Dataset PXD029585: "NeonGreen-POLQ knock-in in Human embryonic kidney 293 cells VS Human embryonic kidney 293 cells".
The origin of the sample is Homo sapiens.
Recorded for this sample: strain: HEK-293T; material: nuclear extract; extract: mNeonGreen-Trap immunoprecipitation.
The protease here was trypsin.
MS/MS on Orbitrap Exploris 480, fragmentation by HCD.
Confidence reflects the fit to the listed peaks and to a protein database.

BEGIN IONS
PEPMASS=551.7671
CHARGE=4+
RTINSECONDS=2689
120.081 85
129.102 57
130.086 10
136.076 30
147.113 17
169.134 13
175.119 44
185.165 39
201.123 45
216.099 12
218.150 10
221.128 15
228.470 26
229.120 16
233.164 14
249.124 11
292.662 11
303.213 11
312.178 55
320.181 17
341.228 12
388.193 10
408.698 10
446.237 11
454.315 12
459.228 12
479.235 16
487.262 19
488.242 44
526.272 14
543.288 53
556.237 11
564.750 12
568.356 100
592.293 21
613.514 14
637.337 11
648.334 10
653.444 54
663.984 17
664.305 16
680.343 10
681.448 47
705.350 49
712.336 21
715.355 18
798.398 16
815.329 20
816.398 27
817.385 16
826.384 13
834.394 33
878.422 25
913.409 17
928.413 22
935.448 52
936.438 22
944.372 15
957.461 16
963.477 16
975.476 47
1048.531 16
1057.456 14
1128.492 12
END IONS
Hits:
1) SGSRVPMTFITNSNGEVDHR, 0.99
PTMs: none
Elemental formula: C91H146N30O32S
Explained intensity: 26%
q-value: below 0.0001
Protein match: Zinc finger protein 281 (ZNF281, Q9Y2X9)
Taxon: Homo sapiens
Fragment matches:
- y1, 175.119
- y2, 312.178
- y4, 526.272
- y6, 712.336
- y7, 826.384
- y8, 913.409
- y10, 1128.492
- y10 2+, 564.750
- b4, 388.193
- b5, 487.262
- b6 2+, 292.662
- b7, 715.355
- b8, 816.398
- b8 2+, 408.698
- b9, 963.477
- y10-NH3 2+, 556.237
- b8-H2O, 798.398
- immonium F, 120.081
Likely also present: RALLNLPGTQTSGEAK, charge 3, m/z 552.64; its peaks: y1 147.113, y2 218.150, b3 341.228, b4 454.315, b5 568.356, y6 592.293, y9 878.422, y10 975.476